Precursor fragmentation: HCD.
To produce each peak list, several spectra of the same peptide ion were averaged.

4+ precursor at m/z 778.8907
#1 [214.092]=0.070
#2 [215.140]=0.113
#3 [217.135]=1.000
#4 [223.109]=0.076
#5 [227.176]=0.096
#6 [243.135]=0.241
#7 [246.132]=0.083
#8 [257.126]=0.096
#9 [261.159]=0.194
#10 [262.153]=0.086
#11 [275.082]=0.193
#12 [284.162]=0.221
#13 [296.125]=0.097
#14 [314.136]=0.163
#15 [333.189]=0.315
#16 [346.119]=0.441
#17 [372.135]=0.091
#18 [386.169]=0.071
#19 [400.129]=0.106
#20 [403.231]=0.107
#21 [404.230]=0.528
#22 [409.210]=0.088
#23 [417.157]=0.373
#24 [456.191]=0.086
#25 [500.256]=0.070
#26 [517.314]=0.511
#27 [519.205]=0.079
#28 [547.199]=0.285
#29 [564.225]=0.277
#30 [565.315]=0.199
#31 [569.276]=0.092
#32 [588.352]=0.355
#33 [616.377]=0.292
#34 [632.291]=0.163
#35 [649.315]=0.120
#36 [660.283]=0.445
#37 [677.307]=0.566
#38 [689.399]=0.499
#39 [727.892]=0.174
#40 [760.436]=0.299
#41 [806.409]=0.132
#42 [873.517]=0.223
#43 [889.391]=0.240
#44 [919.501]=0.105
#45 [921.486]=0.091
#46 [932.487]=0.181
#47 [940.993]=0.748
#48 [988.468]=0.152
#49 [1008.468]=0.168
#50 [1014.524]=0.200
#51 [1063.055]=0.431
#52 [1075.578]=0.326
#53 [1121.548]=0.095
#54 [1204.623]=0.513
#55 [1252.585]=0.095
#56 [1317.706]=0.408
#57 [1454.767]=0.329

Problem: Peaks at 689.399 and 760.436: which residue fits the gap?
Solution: Gap of 71.037 observed, consistent with residue mass 71.037 for alanine (A).

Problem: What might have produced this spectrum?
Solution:
* C(+57.02)NAAFLPDVPFPDTLHLESDLATALAASR, probability 99%

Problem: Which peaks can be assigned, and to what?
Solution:
262.153 → y2 +SR
333.189 → y3 +A
404.230 → y4 +A
517.314 → y5 +L
588.352 → y6 +A
689.399 → y7 +T
760.436 → y8 +A
873.517 → y9 +L
1075.578 → y11 +SD
1204.623 → y12 +E
1317.706 → y13 +L
1454.767 → y14 +H
727.892 → y14++
940.993 → y18++
1014.524 → y19++ +F
1063.055 → y20++ +P
275.082 → b2 +C(+57.02)N
346.119 → b3 +A
417.157 → b4 +A
564.225 → b5 +F
677.307 → b6 +L
889.391 → b8 +PD
988.468 → b9 +V
932.487 → y18-NH3++
400.129 → b4-NH3
547.199 → b5-NH3
660.283 → b6-NH3
649.315 → a6
215.140 → internal-TL
243.135 → internal-LE
257.126 → internal-NAA
261.159 → internal-FL
296.125 → internal-PDT-H2O
314.136 → internal-PDT
403.231 → internal-AAFL
409.210 → internal-PDVP